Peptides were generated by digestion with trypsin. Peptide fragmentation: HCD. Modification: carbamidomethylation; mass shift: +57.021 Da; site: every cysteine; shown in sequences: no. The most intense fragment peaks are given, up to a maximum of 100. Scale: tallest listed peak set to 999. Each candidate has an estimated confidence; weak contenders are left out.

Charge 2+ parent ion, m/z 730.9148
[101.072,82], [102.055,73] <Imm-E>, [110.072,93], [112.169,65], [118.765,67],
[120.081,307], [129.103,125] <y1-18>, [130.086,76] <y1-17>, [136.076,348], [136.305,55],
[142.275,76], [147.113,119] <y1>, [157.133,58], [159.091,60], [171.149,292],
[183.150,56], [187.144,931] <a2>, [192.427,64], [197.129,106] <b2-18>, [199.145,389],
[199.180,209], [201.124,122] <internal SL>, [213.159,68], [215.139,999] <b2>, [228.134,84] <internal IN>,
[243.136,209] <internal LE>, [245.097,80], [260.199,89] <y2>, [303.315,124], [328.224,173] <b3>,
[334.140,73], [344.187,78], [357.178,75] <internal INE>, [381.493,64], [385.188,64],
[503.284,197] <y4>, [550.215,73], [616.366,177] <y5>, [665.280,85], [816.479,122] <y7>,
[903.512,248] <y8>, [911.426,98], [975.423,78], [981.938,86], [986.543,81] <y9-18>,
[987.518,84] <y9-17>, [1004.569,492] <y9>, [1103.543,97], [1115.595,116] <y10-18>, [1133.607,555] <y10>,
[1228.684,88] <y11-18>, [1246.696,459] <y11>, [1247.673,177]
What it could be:
- TLLETSSLINELK (high, 99%)
Modified residues: none; Theoretical neutral mass: 1459.8134 Da; Error: +1.1 ppm; Share of listed intensity explained: 63%; Cleavages seen: 9 of 12; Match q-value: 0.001; Precursor neutral mass: 1459.815 Da; Specificity: one end was not made by the enzyme; Order taken from the database: T1-L2, S7-L8, N10-E11